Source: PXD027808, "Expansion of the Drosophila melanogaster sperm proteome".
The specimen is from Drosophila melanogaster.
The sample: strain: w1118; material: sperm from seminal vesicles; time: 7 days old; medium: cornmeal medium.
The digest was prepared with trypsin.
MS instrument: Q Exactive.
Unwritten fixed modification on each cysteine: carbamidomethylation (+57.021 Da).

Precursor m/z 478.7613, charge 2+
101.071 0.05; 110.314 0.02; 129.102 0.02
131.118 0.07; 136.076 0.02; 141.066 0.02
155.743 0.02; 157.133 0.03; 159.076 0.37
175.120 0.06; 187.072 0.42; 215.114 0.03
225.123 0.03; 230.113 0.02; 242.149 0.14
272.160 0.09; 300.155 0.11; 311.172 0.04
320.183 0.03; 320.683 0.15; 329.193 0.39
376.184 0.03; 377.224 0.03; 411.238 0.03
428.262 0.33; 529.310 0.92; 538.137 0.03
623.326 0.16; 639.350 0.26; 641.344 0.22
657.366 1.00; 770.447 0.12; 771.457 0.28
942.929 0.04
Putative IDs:
* DAIQTVGPR: very high
PTMs: none | Precursor error: -0.7 ppm | Intensity explained: 73% | Bonds covered: 6 of 8 | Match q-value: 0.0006
Assigned peaks:
175.120	y1
329.193	y3
428.262	y4
529.310	y5
657.366	y6
770.447	y7
187.072	b2
300.155	b3
411.238	y4-NH3
320.183	y6-H2O^2+
159.076	a2
272.160	a3
230.113	internal-QT
242.149	internal-IQ
101.071	Imm-Q